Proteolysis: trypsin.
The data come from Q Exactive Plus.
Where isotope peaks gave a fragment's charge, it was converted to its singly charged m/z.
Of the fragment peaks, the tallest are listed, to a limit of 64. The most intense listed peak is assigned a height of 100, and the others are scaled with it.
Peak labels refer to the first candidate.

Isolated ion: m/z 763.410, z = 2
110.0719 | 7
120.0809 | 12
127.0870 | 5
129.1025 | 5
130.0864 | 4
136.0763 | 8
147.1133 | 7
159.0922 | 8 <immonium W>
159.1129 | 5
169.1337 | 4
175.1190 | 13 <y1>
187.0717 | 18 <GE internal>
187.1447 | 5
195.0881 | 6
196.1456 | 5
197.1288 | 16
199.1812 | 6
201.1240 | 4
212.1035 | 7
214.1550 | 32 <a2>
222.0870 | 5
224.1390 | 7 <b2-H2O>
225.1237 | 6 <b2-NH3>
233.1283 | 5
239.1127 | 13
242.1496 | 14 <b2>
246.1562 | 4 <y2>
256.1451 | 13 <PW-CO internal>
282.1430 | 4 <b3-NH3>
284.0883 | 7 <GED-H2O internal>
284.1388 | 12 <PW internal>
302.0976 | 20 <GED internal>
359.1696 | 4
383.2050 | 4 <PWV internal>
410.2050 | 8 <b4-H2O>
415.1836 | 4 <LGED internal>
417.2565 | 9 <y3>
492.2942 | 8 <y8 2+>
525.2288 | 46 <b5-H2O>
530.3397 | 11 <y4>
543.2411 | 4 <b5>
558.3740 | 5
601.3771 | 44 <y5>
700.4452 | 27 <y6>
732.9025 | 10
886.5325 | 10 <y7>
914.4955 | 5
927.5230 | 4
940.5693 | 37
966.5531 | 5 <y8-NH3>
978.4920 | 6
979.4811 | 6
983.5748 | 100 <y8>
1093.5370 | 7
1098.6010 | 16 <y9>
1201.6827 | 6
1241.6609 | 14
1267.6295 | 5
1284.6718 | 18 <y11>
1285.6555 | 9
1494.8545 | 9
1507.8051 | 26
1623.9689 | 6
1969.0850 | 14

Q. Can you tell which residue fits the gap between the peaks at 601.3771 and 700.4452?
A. Delta = 99.0681; match: valine (V) (residue mass 99.0684).

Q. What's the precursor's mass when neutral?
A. Result 1524.805 Da; calc: (m/z − 1.00728) × 2.

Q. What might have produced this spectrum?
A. QLGEDPWVAIK(carb)AR
Confidence: 90%

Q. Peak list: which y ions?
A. y1, y2, y3, y4, y5, y6, y7, y8, y9 and y11.

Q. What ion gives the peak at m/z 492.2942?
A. The peak at m/z 492.2942 is y8 2+: the last 8 residues (PWVAIKAR), charge 2+.

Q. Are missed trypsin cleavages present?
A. None were missed.

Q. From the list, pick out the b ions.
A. b2 and b5.